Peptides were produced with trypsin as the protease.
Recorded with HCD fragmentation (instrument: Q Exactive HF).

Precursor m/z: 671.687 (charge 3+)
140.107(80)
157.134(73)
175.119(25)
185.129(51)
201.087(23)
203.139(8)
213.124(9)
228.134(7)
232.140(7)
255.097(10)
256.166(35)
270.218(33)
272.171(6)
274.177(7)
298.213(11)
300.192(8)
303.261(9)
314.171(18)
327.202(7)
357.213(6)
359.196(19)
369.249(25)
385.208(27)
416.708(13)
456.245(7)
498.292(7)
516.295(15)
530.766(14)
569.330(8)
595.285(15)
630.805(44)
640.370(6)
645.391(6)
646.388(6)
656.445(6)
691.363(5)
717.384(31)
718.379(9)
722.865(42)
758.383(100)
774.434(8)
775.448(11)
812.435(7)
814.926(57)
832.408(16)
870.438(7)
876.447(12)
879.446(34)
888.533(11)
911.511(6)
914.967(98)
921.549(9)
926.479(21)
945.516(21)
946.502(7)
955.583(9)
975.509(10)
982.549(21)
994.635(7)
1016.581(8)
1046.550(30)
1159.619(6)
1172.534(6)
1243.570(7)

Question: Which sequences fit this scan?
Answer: ALAEIAK[Propionyl]AELDDTPMRGR (confidence 0.90)

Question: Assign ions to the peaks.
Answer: 175.12 -> y_1 +R; 232.14 -> y_2 +G; 717.38 -> y_6; 359.20 -> y_6^2+; 832.41 -> y_7 +D; 416.71 -> y_7^2+; 530.77 -> y_9^2+ +LD; 595.29 -> y_10^2+ +E; 630.81 -> y_11^2+ +A; 722.87 -> y_12^2+ +K[Propionyl]; 758.38 -> y_13^2+ +A; 814.93 -> y_14^2+ +I; 879.45 -> y_15^2+ +E; 914.97 -> y_16^2+ +A; 185.13 -> b_2 +AL; 256.17 -> b_3 +A; 385.21 -> b_4 +E; 498.29 -> b_5 +I; 569.33 -> b_6 +A; 1172.53 -> y_10-NH3; 1243.57 -> y_11-NH3; 870.44 -> y_15-H2O^2+; 157.13 -> a_2; 357.21 -> a_4; 201.09 -> int AE; 314.17 -> int LAE; 327.20 -> int AK[Propionyl]A; 369.25 -> int IAK[Propionyl]; 456.25 -> int AK[Propionyl]AE

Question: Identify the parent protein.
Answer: Splicing factor, proline- and glutamine-rich (SFPQ, P23246), residues 343 to 360.

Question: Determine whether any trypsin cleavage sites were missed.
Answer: Missed cleavages: 1; C-terminal to R16.